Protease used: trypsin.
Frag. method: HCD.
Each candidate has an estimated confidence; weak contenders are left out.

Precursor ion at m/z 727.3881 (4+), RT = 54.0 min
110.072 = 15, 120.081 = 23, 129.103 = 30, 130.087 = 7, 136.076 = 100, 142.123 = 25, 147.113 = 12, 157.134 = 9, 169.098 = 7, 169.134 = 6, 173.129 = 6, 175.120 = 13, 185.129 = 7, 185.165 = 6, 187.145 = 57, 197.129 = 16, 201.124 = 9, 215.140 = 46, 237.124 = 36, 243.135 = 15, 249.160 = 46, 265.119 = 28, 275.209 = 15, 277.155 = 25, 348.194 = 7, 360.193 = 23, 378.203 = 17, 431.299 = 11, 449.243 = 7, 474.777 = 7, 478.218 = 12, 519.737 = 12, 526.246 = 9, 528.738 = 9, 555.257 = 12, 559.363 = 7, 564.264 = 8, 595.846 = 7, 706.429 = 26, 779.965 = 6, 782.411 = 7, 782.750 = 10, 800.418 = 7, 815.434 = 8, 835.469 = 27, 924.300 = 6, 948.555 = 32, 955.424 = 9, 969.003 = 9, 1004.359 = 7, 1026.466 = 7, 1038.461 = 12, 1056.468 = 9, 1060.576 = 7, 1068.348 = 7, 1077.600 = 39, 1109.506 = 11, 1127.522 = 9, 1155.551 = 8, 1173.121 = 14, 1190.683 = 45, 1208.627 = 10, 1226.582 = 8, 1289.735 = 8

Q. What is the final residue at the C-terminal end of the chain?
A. Lysine (K)

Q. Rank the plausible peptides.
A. ITYIAPAGHYSLNDTVLELEFQGVKK 99%

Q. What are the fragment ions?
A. imm H 110.072 | imm F 120.081 | y1-H2O 129.103 | y1-NH3 130.087 | imm Y 136.076 | y1 147.113 | int. IA-CO 157.134 | int. AP 169.098 | int. SL-CO 173.129 | int. IA 185.129 | a2 187.145 | b2-H2O 197.129 | int. SL 201.124 | b2 215.140 | int. TY-CO 237.124 | int. LE 243.135 | int. YI-CO 249.160 | int. TY 265.119 | y2 275.209 | int. YI 277.155 | int. YIA 348.194 | b3-H2O 360.193 | b3 378.203 | y4 431.299 | int. TYIA 449.243 | y8²⁺ 474.777 | int. PAGHY 526.246 | y5 559.363 | y10²⁺ 595.846 | y6 706.429 | y21³⁺ 782.411 | y21³⁺ iso1 782.750 | y7 835.469 | y8 948.555 | y9-NH3 1060.576 | y9 1077.600 | y21²⁺ 1173.121 | y10 1190.683 | y22²⁺ 1208.627 | y11 1289.735

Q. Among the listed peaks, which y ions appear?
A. y1, y2, y4, y5, y6, y7, y8, y9, y10, y11, y21 and y22.

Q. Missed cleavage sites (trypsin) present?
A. Missed cleavages: 1; C-terminal to K25.

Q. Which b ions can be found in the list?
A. b2 and b3.